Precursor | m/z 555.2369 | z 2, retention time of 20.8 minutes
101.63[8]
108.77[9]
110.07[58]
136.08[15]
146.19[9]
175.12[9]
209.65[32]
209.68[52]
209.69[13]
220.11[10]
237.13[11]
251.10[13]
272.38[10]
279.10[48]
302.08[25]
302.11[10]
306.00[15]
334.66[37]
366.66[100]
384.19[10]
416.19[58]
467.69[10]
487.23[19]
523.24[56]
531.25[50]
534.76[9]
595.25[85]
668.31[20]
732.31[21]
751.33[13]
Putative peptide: YDVHGEM[+15.9949]SR (confidence 0.98)
Mods: oxidation on M7 | Formula: C45H68N14O17S | Mass error: -1.4 ppm | Share of listed intensity explained: 71% | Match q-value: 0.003 | Neutral mass: 1108.459 Da | Residues the ladder does not order: Y1-D2, G5-S8
Annotated peaks: H immonium 110.07 | Y immonium 136.08 | y1 175.12 | int(VH) 237.13 | a2 251.10 | b2 279.10 | y6-CH4SO++ 334.66 | y6++ 366.66 | y7-CH4SO++ 384.19 | y7++ 416.19 | prec-CH4SO++ 523.24 | y5-CH4SO 531.25 | y5 595.25 | y6-CH4SO 668.31 | y6 732.31

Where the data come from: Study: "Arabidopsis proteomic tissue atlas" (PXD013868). This sample is of Arabidopsis thaliana origin. Sample details: strain: Columbia-0; genotype: wild type. Digested with trypsin. Acquired on Q Exactive HF with HCD.